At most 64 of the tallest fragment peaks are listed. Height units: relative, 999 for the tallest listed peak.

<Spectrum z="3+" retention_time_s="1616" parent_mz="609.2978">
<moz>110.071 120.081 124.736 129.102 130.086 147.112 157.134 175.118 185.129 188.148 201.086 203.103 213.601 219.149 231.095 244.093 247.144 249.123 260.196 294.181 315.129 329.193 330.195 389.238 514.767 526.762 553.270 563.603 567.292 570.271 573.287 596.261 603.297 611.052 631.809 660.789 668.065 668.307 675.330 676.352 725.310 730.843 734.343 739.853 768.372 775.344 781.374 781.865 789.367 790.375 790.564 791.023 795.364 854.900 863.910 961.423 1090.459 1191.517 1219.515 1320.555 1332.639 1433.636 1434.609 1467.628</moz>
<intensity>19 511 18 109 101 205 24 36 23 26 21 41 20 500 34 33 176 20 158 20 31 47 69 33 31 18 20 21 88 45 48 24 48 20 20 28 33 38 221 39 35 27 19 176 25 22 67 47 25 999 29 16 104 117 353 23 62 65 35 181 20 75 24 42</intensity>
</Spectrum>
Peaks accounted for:
120.081: immonium F
129.102: y1-H2O
130.086: y1-NH3
147.112: y1
201.086: internal-AE
203.103: internal-TE-CO
219.149: a2
231.095: internal-TE
247.144: b2
249.123: internal-FT
260.196: y2
329.193: internal-RTA
389.238: y3
567.292: y10^2+
603.297: prec-H2O^3+
631.809: y11^2+
675.330: y12^2+
676.352: y6
730.843: y13-H2O^2+
739.853: y13^2+
781.374: y14-H2O^2+
781.865: y14-NH3^2+
790.375: y14^2+
854.900: y15-H2O^2+
863.910: y15^2+
961.423: b8-NH3
1332.639: y12-NH3
Suggested sequence: VFTESEERTASAEEIK 99%
PTMs: none
Theoretical neutral mass: 1824.8741 Da
Error: -1.4 ppm
Intensity explained: 75%
Bond coverage: 10 of 15
Species: Mus musculus
Precursor neutral mass: 1824.872 Da
Stretches of unproven order: E7-A10, S11-E13

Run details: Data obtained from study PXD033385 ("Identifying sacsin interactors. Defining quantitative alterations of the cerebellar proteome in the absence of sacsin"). The study's record names Homo sapiens and Mus musculus. The study asks what sacsin, the protein lost in the neurodegenerative ataxia ARSACS, does in neurons. Endogenous sacsin was immunoprecipitated from SH-SY5Y cells differentiated into neurons, with SACS knockout cells as the negative control, to find its interactors. Label-free proteomics compared cerebella of 5-month-old Sacs knockout and wild-type mice (3 each, each injected twice). Sample details: strain: C57BL/6; material: cerebellum; genotype: Sacs knockout; extract: whole tissue lysate (8 M urea); method: Orbitrap Exploris 480. The proteins underwent trypsin digestion. Frag. method: HCD.